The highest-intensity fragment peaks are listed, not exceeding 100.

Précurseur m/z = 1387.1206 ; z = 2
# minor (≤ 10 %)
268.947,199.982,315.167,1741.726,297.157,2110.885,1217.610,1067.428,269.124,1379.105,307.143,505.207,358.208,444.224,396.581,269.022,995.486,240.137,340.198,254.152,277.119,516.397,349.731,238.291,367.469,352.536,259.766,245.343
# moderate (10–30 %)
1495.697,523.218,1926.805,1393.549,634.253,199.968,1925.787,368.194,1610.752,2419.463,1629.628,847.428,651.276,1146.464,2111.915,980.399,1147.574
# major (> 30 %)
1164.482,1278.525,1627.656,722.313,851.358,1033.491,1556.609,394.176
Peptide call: AGASVFEGKGEIAYDNPSEEAQESC(+57.02)K, probability 0.99
Calculated mass: 2772.2185 Da; Mass error: +2.9 ppm; Cleavages seen: 16 of 25; Neutral mass: 2772.227 Da
Ion assignments: 269.124: b4-H2O | 277.119: internal FE | 297.157: internal EGK-H2O | 307.143: y2 | 315.167: internal EGK | 368.194: b5-H2O | 394.176: y3 | 505.207: y4-H2O | 523.218: y4 | 634.253: y5-NH3 | 651.276: y5 | 722.313: y6 | 847.428: b9 | 851.358: y7 | 980.399: y8 | 1033.491: b11 | 1067.428: y9 | 1146.464: y10-H2O | 1164.482: y10 | 1217.610: b13 | 1278.525: y11 | 1393.549: y12 | 1495.697: b15 | 1556.609: y13 | 1627.656: y14 | 1926.805: y17 | 2111.915: y19

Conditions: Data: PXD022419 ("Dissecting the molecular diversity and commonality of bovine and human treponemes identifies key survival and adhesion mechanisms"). Experimental condition: organism: Treponema phagedenis; material: cell pellet. The sample was digested using trypsin. Acquisition was done on Q Exactive.